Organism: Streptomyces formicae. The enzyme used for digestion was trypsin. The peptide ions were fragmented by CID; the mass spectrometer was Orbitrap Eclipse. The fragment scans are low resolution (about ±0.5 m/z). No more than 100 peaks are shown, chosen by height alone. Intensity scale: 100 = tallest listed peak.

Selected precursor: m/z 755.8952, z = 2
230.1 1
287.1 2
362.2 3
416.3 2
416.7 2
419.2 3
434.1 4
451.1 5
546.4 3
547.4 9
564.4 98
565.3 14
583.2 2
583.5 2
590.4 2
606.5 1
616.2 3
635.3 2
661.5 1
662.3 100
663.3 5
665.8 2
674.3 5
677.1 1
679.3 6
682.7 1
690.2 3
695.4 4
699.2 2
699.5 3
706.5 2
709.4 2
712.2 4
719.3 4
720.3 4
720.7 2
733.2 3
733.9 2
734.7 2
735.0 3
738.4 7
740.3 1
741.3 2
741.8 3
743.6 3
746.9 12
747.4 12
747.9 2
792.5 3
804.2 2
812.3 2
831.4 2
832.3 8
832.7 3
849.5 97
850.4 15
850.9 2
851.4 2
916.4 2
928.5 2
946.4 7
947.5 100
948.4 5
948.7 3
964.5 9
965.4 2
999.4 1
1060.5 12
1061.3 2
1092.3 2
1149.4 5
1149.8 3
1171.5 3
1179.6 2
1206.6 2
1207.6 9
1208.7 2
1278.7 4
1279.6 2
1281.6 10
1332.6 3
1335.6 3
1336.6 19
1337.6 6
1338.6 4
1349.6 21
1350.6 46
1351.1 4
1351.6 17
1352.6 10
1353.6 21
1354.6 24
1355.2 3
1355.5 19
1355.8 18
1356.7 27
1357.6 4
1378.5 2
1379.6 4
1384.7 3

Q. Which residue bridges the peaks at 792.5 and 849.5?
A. Observed 57.0, residue mass 57.0, matched to glycine (G).

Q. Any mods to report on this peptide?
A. Yes, it carries a TMTpro tag on the N-terminus.

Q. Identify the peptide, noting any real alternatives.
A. [TMTpro]-GGQDGIDLFER
Certainty: 99%

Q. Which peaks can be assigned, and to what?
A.
  362.2 b1
  419.2 b2
  434.1 y3-NH3
  451.1 y3
  546.4 y4-H2O
  547.4 b3
  564.4 y4
  565.3 y4 M+1
  662.3 b4
  663.3 b4 M+1
  679.3 y5
  719.3 b5
  746.9 prec-H2O++
  792.5 y6
  831.4 y7-H2O
  832.3 b6
  849.5 y7
  850.4 y7 M+1
  946.4 y8-H2O
  947.5 b7
  948.4 b7 M+1
  964.5 y8
  965.4 y8 M+1
  1060.5 b8
  1207.6 b9
  1208.7 b9 M+1
  1336.6 b10
  1337.6 b10 M+1